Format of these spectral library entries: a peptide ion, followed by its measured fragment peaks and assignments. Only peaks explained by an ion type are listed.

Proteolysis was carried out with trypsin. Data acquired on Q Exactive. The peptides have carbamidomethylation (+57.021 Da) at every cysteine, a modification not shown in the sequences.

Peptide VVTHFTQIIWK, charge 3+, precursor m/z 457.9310
    m/z 101.072 (I=14.8) "imm. Q"
    m/z 110.072 (I=65.7) "imm. H"
    m/z 120.081 (I=60.8) "imm. F"
    m/z 129.103 (I=42.3) "y1-H2O"
    m/z 130.087 (I=39.5) "y1-NH3"
    m/z 147.113 (I=64.0) "y1"
    m/z 159.092 (I=76.5) "imm. W"
    m/z 171.149 (I=100.0) "a2"
    m/z 173.129 (I=10.6) "internal VT-CO"
    m/z 199.144 (I=16.1) "b2"
    m/z 201.123 (I=8.1) "internal VT"
    m/z 211.119 (I=8.1) "internal TH-CO"
    m/z 239.114 (I=64.3) "internal TH"
    m/z 242.150 (I=9.1) "internal QI"
    m/z 257.140 (I=9.9) "internal HF-CO"
    m/z 272.176 (I=6.4) "internal IW-CO"
    m/z 285.135 (I=10.7) "internal HF"
    m/z 300.171 (I=7.6) "internal IW"
    m/z 315.182 (I=5.9) "y2-H2O"
    m/z 316.166 (I=15.8) "y2-NH3"
    m/z 320.172 (I=3.6) "internal VTH-H2O"
    m/z 333.192 (I=78.4) "y2"
    m/z 338.182 (I=11.2) "internal VTH"
    m/z 343.197 (I=8.2) "internal TQI"
    m/z 359.171 (I=3.6) "internal FTQ-H2O"
    m/z 377.182 (I=3.6) "internal FTQ"
    m/z 386.182 (I=11.7) "internal THF"
    m/z 446.277 (I=26.3) "y3"
    m/z 490.267 (I=12.2) "internal FTQI"
    m/z 536.801 (I=6.1) "y8++"
    m/z 559.361 (I=10.3) "y4"
    m/z 788.467 (I=16.3) "y6"
    m/z 813.425 (I=3.4) "b7"
    m/z 935.536 (I=26.6) "y7"
Probability correct: 99%

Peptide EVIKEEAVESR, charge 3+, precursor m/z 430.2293
    m/z 102.056 (I=40.4) "a1"
    m/z 112.088 (I=4.2) "imm. R-NH3"
    m/z 143.118 (I=8.9) "internal AV-CO"
    m/z 158.093 (I=17.2) "y1-NH3"
    m/z 171.113 (I=4.4) "internal AV"
    m/z 175.119 (I=30.2) "y1"
    m/z 201.124 (I=58.7) "a2"
    m/z 211.108 (I=6.8) "b2-H2O"
    m/z 229.119 (I=11.9) "b2"
    m/z 240.135 (I=6.3) "internal KE-H2O"
    m/z 241.082 (I=3.1) "internal EE-H2O"
    m/z 242.187 (I=12.1) "internal IK"
    m/z 245.125 (I=8.5) "y2-NH3"
    m/z 258.145 (I=5.8) "internal KE"
    m/z 259.093 (I=3.2) "internal EE"
    m/z 262.151 (I=78.6) "y2"
    m/z 312.119 (I=3.7) "internal EEA-H2O"
    m/z 324.192 (I=3.8) "b3-H2O"
    m/z 330.130 (I=5.6) "internal EEA"
    m/z 369.178 (I=5.7) "internal KEE-H2O"
    m/z 371.229 (I=3.0) "internal IKE"
    m/z 373.183 (I=19.1) "y3-H2O"
    m/z 374.167 (I=4.5) "y3-NH3"
    m/z 387.188 (I=7.7) "internal KEE"
    m/z 391.194 (I=100.0) "y3"
    m/z 458.225 (I=13.0) "internal KEEA"
    m/z 474.243 (I=3.0) "y8++"
    m/z 490.263 (I=45.8) "y4"
    m/z 561.300 (I=19.2) "y5"
    m/z 571.310 (I=6.4) "y10-H2O++"
    m/z 581.330 (I=12.0) "b5-H2O"
    m/z 690.343 (I=13.0) "y6"
    m/z 710.373 (I=16.6) "b6-H2O"
    m/z 781.411 (I=10.2) "b7-H2O"
    m/z 801.374 (I=4.4) "y7-H2O"
    m/z 819.386 (I=25.1) "y7"
Probability correct: 99%

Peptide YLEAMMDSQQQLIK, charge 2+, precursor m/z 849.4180
    m/z 129.102 (I=11.9) "y1-H2O"
    m/z 130.086 (I=13.4) "y1-NH3"
    m/z 136.076 (I=93.8) "imm. Y"
    m/z 147.113 (I=19.1) "y1"
    m/z 173.092 (I=2.5) "internal EA-CO"
    m/z 183.076 (I=2.0) "internal EA-H2O"
    m/z 201.087 (I=8.2) "internal EA"
    m/z 203.085 (I=2.9) "internal AM"
    m/z 243.134 (I=9.2) "internal LE"
    m/z 249.160 (I=100.0) "a2"
    m/z 257.124 (I=2.8) "internal QQ"
    m/z 260.197 (I=7.9) "y2"
    m/z 277.155 (I=51.2) "b2"
    m/z 314.117 (I=2.9) "internal EAM-H2O"
    m/z 314.170 (I=11.7) "internal LEA"
    m/z 332.127 (I=5.0) "internal EAM"
    m/z 344.155 (I=2.3) "internal SQQ"
    m/z 373.280 (I=7.7) "y3"
    m/z 406.197 (I=13.0) "b3"
    m/z 477.234 (I=11.4) "b4"
    m/z 484.312 (I=2.3) "y4-NH3"
    m/z 501.340 (I=9.3) "y4"
    m/z 608.274 (I=1.7) "b5"
    m/z 612.372 (I=1.6) "y5-NH3"
    m/z 629.398 (I=3.0) "y5"
    m/z 844.489 (I=13.4) "y7"
    m/z 959.515 (I=18.4) "y8"
    m/z 1090.555 (I=24.0) "y9"
    m/z 1221.596 (I=15.5) "y10"
    m/z 1292.634 (I=14.5) "y11"
    m/z 1403.658 (I=2.4) "y12-H2O"
    m/z 1421.678 (I=8.9) "y12"
Probability correct: 99%

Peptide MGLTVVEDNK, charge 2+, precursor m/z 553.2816
    m/z 84.045 (I=8.0) "imm. E-H2O"
    m/z 84.082 (I=8.6) "imm. K-NH3"
    m/z 86.097 (I=100.0) "imm. L/I"
    m/z 87.056 (I=21.7) "imm. N"
    m/z 88.040 (I=2.6) "imm. D"
    m/z 102.056 (I=6.5) "imm. E"
    m/z 104.053 (I=35.1) "imm. M"
    m/z 129.102 (I=23.7) "y1-H2O"
    m/z 130.086 (I=3.2) "y1-NH3"
    m/z 147.113 (I=9.7) "y1"
    m/z 161.074 (I=4.3) "a2"
    m/z 173.129 (I=3.9) "internal TV-CO"
    m/z 183.113 (I=2.3) "internal TV-H2O"
    m/z 189.069 (I=24.9) "b2"
    m/z 201.123 (I=8.0) "internal TV"
    m/z 215.139 (I=6.9) "internal LT"
    m/z 244.129 (I=2.8) "y2-NH3"
    m/z 254.150 (I=2.3) "internal GLT-H2O"
    m/z 261.156 (I=11.7) "y2"
    m/z 272.160 (I=2.2) "internal GLT"
    m/z 302.153 (I=7.5) "b3"
    m/z 344.146 (I=2.1) "internal VED"
    m/z 376.184 (I=3.6) "y3"
    m/z 505.225 (I=7.6) "y4"
    m/z 604.294 (I=12.1) "y5"
    m/z 703.361 (I=3.6) "y6"
    m/z 804.409 (I=12.5) "y7"
    m/z 974.515 (I=3.6) "y9"
Probability correct: 99%

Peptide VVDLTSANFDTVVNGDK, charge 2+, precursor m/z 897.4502
    m/z 129.102 (I=12.3) "y1-H2O"
    m/z 147.113 (I=7.5) "y1"
    m/z 171.149 (I=51.0) "a2"
    m/z 183.113 (I=2.8) "internal TV-H2O"
    m/z 199.144 (I=36.5) "b2"
    m/z 201.123 (I=22.8) "internal TV"
    m/z 215.139 (I=8.9) "internal LT"
    m/z 229.118 (I=16.4) "internal DL"
    m/z 286.176 (I=3.1) "a3"
    m/z 300.192 (I=2.3) "internal TVV"
    m/z 312.155 (I=13.4) "internal DLT-H2O"
    m/z 314.171 (I=100.0) "b3"
    m/z 319.161 (I=13.5) "y3"
    m/z 328.187 (I=3.3) "internal VDL"
    m/z 330.166 (I=8.8) "internal DLT"
    m/z 399.260 (I=8.1) "a4"
    m/z 416.177 (I=10.4) "y4-NH3"
    m/z 427.255 (I=2.9) "b4"
    m/z 429.235 (I=3.8) "internal VDLT"
    m/z 433.204 (I=37.6) "y4"
    m/z 528.302 (I=4.2) "b5"
    m/z 532.273 (I=29.3) "y5"
    m/z 631.341 (I=8.1) "y6"
    m/z 732.390 (I=16.1) "y7"
    m/z 847.415 (I=15.6) "y8"
    m/z 994.483 (I=11.1) "y9"
    m/z 1108.527 (I=25.2) "y10"
    m/z 1162.531 (I=2.5) "y11-NH3"
    m/z 1179.565 (I=20.1) "y11"
    m/z 1266.594 (I=22.7) "y12"
    m/z 1367.645 (I=17.3) "y13"
    m/z 1595.750 (I=4.2) "y15"
Probability correct: 99%

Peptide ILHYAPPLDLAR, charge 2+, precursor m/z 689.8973
    m/z 110.072 (I=100.0) "imm. H"
    m/z 136.076 (I=50.2) "imm. Y"
    m/z 158.093 (I=6.6) "y1-NH3"
    m/z 175.119 (I=36.5) "y1"
    m/z 199.180 (I=11.9) "a2"
    m/z 227.175 (I=7.9) "b2"
    m/z 251.150 (I=16.6) "internal LH"
    m/z 273.134 (I=16.4) "internal HY-CO"
    m/z 301.130 (I=36.5) "internal HY"
    m/z 346.224 (I=9.4) "b3-H2O"
    m/z 359.240 (I=20.2) "y3"
    m/z 364.234 (I=60.9) "b3"
    m/z 372.166 (I=8.4) "internal HYA"
    m/z 414.214 (I=5.9) "internal LHY"
    m/z 485.251 (I=7.2) "internal LHYA"
    m/z 499.303 (I=6.9) "a4"
    m/z 527.298 (I=11.7) "b4"
    m/z 598.335 (I=10.0) "b5"
    m/z 684.404 (I=6.4) "y6"
    m/z 764.431 (I=6.3) "y7-NH3"
    m/z 781.457 (I=88.7) "y7"
    m/z 852.494 (I=57.2) "y8"
    m/z 1015.557 (I=53.7) "y9"
    m/z 1152.617 (I=6.6) "y10"
Probability correct: 99%